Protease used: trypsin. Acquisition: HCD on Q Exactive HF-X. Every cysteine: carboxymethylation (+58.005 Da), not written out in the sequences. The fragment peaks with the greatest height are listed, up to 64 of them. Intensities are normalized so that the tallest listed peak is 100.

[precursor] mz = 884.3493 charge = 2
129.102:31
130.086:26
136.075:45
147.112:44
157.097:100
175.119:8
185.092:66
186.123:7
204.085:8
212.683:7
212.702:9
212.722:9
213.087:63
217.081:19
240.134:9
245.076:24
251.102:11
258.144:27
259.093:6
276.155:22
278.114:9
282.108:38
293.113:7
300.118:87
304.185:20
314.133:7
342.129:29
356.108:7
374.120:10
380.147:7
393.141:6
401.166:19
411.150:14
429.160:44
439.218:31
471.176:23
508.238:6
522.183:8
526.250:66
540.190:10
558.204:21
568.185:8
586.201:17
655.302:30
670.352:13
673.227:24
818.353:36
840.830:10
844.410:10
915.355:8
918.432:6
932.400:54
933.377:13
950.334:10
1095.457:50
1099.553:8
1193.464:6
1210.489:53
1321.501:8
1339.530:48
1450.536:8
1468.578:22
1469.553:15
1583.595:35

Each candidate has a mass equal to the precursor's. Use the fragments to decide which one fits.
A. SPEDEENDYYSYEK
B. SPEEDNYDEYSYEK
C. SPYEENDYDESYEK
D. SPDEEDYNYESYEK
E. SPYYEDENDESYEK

D
How many b and y ions match? 12 for A, 13 for B, 9 for C, 18 for D and 8 for E.

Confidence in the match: very high, 99%
Peak identities: 147.112 (y1+); 276.155 (y2+); 439.218 (y3+); 526.250 (y4+); 818.353 (y6+); 932.400 (y7+); 1095.457 (y8+); 1210.489 (y9+); 1339.530 (y10+); 1468.578 (y11+); 1583.595 (y12+); 840.830 (y13++); 185.092 (b2+); 300.118 (b3+); 429.160 (b4+); 558.204 (b5+); 673.227 (b6+); 950.334 (b8+); 129.102 (y1-H2O+); 130.086 (y1-NH3+); 258.144 (y2-H2O+); 508.238 (y4-H2O+); 1193.464 (y9-NH3+); 282.108 (b3-H2O+); 411.150 (b4-H2O+); 540.190 (b5-H2O+); 157.097 (a2+); 401.166 (a4+); 213.087 (internal PD); 217.081 (internal ES); 245.076 (internal DE); 251.102 (internal SY); 259.093 (internal EE); 278.114 (internal YN); 293.113 (internal YE); 342.129 (internal PDE); 356.108 (internal DEE-H2O); 374.120 (internal DEE); 380.147 (internal YES); 393.141 (internal DYN); 522.183 (internal EDYN); 586.201 (internal PDEED); 136.075 (Y immonium)